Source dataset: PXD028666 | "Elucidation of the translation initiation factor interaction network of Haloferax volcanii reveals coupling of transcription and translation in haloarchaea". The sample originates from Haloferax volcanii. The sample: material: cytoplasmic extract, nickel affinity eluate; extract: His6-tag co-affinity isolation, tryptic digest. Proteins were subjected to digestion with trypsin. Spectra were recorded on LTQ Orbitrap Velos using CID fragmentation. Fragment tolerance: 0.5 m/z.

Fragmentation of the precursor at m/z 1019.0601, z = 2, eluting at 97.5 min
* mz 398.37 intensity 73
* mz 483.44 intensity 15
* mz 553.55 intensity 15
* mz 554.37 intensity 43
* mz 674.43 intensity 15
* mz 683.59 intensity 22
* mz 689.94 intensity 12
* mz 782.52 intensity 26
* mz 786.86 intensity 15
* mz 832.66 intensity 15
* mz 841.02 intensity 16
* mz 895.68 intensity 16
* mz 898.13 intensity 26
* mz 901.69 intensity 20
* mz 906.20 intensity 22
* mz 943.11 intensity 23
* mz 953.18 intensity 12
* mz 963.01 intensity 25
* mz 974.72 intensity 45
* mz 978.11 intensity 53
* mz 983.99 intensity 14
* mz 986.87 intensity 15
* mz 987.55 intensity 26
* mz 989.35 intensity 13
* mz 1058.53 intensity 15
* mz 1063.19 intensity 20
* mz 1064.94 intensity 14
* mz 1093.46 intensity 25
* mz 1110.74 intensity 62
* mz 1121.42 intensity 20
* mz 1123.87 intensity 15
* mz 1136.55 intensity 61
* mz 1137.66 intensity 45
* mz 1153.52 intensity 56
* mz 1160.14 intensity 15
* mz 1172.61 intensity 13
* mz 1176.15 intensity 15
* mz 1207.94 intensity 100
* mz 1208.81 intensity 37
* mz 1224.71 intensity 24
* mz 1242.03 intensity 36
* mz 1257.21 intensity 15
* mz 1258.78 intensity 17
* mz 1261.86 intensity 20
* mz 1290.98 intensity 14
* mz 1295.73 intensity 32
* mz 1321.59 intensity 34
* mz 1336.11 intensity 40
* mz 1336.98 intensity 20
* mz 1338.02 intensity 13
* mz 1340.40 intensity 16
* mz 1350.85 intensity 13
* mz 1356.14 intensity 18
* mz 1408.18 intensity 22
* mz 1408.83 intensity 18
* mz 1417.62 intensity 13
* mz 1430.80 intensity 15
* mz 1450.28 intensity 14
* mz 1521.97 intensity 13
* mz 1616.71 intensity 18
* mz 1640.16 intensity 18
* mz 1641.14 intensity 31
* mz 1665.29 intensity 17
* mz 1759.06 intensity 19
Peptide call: NQMQSLKALQLVEGVPGPK
Match confidence: very high
PTMs: none
Monoisotopic mass: 2036.1088 Da
Matched intensity: 34%
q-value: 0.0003
Measured neutral mass: 2036.106 Da
Fragment matches: 398.37 y4+, 554.37 y6+, 674.43 a6+, 683.59 y7+, 782.52 y8+, 832.66 y16++, 895.68 y9+, 901.69 b8+, 1136.55 y11+, 1137.66 y11+ isotope, 1207.94 y12+, 1208.81 y12+ isotope, 1336.11 y13+, 1336.98 y13+ isotope, 1640.16 b15+